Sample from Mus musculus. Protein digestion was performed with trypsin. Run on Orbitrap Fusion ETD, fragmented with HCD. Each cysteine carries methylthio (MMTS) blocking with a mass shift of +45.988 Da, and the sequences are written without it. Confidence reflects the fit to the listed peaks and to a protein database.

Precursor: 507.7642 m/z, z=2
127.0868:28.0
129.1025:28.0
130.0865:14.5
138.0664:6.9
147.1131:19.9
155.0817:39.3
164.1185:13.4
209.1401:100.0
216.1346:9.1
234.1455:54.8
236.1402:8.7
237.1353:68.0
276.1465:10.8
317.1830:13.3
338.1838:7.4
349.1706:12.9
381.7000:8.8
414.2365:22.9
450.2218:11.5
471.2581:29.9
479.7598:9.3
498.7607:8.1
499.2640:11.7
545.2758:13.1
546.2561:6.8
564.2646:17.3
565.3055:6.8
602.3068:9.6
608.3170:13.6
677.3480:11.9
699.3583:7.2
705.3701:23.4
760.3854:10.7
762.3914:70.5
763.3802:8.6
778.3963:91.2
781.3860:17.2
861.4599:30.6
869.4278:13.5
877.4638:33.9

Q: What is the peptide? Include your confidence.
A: HVTLNTDSK
Probability: 99%
Competing matches: none close

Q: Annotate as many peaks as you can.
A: y1 +K at 147.1131, y2 +S at 234.1455, y3 +D at 349.1706, y4 +T at 450.2218, y5 +N at 564.2646, y6 +L at 677.3480, y7 +T at 778.3963, y8 +V at 877.4638, b2 +HV at 237.1353, b3 +T at 338.1838, b5 +LN at 565.3055, b7 +TD at 781.3860, y1-H2O at 129.1025, y1-NH3 at 130.0865, y2-H2O at 216.1346, y5-H2O at 546.2561, y7-H2O at 760.3854, b7-H2O at 763.3802, a2 at 209.1401, precursor-H2O++ at 498.7607

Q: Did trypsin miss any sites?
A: No.

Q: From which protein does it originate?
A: Lipase (Gm8978, A0A494BBH0), residues 125 to 133 (shared; other genes: 1).

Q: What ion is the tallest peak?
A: The m/z 209.1401 peak is a2, meaning the first 2 residues (HV), charge 1+, minus CO.